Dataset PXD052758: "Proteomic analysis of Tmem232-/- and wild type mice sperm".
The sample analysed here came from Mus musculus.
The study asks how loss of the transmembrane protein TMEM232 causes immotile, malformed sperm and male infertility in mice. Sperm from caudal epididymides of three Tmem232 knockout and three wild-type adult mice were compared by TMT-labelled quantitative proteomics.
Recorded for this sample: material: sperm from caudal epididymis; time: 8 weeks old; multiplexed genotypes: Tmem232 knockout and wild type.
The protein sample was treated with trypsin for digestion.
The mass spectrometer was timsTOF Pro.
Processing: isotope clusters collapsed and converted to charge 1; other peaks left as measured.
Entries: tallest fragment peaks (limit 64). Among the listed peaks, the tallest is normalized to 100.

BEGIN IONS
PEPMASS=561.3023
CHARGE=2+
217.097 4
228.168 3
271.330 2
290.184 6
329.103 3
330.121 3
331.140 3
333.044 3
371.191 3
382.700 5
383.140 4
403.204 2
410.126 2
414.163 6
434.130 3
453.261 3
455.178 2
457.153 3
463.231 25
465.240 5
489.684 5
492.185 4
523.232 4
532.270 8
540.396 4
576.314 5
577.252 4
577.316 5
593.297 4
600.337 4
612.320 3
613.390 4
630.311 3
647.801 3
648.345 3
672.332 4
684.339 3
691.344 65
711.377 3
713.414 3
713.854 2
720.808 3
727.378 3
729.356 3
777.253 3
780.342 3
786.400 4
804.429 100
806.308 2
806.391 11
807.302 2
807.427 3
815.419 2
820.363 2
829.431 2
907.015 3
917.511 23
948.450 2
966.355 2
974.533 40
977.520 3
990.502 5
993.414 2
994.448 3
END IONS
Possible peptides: {"FGLLDIC[Carbamidomethyl]GVK": "99%"}
Mods: carbamidomethylation on C7 | Theoretical neutral mass: 1120.5951 Da | Mass error: -4.5 ppm | Share of listed intensity explained: 58% | Cleavages seen: 6 of 9 | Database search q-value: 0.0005 | Source protein: Prostaglandin reductase 1 (Ptgr1, Q91YR9) | Taxon: Mus musculus | Measured neutral mass: 1120.590 Da | Termini: one end was not made by the enzyme
Explained peaks: 290.18: a3, 463.23: y4, 576.31: y5, 691.34: y6, 804.43: y7, 917.51: y8, 974.53: y9